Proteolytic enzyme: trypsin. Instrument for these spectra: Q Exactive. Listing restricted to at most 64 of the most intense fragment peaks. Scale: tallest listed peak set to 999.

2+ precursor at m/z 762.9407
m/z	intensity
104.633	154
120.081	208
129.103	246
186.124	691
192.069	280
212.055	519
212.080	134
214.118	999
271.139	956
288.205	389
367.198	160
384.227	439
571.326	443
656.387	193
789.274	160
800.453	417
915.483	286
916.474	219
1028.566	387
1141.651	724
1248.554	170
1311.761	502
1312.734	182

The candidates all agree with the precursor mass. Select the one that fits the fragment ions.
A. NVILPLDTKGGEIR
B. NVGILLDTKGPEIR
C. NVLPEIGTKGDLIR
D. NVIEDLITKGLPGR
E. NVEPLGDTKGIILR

Answer: B
Tally of matched b and y ions: 4 for A, 11 for B, 4 for C, 3 for D and 4 for E.

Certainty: confident
Peak annotations: 186.124 a2; 214.118 b2; 271.139 b3; 288.205 y2; 367.198 b4-NH3; 384.227 b4; 571.326 y5; 656.387 y12^2; 800.453 y7; 915.483 y8; 1028.566 y9; 1141.651 y10; 1311.761 y12